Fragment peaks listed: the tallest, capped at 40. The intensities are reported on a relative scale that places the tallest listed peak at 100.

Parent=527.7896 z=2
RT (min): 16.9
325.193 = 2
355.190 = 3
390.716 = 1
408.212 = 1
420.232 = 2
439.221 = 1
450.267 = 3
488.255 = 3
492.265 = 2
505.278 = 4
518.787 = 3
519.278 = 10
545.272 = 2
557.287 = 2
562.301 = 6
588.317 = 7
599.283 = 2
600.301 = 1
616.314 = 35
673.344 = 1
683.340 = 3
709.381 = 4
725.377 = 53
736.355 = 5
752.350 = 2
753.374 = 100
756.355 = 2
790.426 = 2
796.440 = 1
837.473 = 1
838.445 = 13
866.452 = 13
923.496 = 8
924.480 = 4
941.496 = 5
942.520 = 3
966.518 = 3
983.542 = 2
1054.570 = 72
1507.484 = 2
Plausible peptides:
1. APRYQHIGL [99%]
Modifications: none
Calculated mass: 1053.5720 Da
Mass error: -6.9 ppm
Bond coverage: 7 of 8
Protein: Integrin alpha-M (ITGAM, P11215)
Species: Homo sapiens
Order not fixed by the main ion series: P2-R3
Matched peaks: y(8) (983.542); y(8)(2+) (492.265); b(3) (325.193); b(4) (488.255); b(5) (616.314); b(6) (753.374); b(7) (866.452); b(8) (923.496); y(8)-17 (966.518); b(5)-17 (599.283); b(6)-17 (736.355); a(5) (588.317); a(6) (725.377); precursor-18(2+) (518.787); precursor-17(2+) (519.278); precursor (1054.570); int(PRYQ) (545.272)

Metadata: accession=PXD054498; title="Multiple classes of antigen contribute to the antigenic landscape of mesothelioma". Sample species: Homo sapiens. Recorded for this sample: material: pleural effusion cells; clinical group: epithelioid malignant pleural mesothelioma; extract: HLA class I peptides (W6/32 immunoprecipitation). No enzymatic digestion preceded the measurement of these peptides. The experiment used Bruker Daltonics timsTOF series as its mass spectrometer.